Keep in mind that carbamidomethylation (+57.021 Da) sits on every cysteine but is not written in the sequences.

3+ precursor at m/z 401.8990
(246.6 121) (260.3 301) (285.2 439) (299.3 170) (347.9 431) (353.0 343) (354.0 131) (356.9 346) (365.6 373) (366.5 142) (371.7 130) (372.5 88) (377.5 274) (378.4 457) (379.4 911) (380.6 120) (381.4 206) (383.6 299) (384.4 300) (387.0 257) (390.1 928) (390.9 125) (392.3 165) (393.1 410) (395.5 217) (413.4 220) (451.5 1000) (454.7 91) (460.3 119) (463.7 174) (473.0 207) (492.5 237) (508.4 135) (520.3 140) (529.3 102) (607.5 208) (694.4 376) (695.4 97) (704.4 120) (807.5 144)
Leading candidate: FHPGGTDILIK[+6.0201]
Chance of being right: 50%
Could also be: FHPGGTDILLK[+6.0201] (confidence 50%)
Neutral mass: 1202.675 Da
Labelled peaks for the first candidate: b2+ at 285.2 | b6++ at 299.3 | b7-H2O++ at 347.9 | y10+++ at 353.0 | b7++ at 356.9 | y3+ at 379.4 | y3+ iso1 at 380.6 | y7++ at 383.6 | b8++ at 413.4 | y9++ at 460.3 | y4+ at 492.5 | y10++ at 529.3 | y5+ at 607.5 | b8-H2O+ at 807.5

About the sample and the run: The origin of the sample is Saccharomyces cerevisiae. The study looks for older proteins that are asymmetrically kept by budding yeast mother cells during division. Cells were synchronized in G1 with alpha-factor mating pheromone, then grown through one cycle while newly made proteins were labelled with a stable isotope amino acid. Mother and daughter cells were then separated and analysed in three datasets, each split into fractions. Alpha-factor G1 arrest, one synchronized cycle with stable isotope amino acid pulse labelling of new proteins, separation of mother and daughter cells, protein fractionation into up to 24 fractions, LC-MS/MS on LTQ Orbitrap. Sample conditions: material: mother cells; treatment: alpha-factor synchronization; time: one cell cycle after G1 release; fraction: fraction 14. Protease: trypsin. Acquired on LTQ Orbitrap. Fragment tolerance: 0.5 m/z.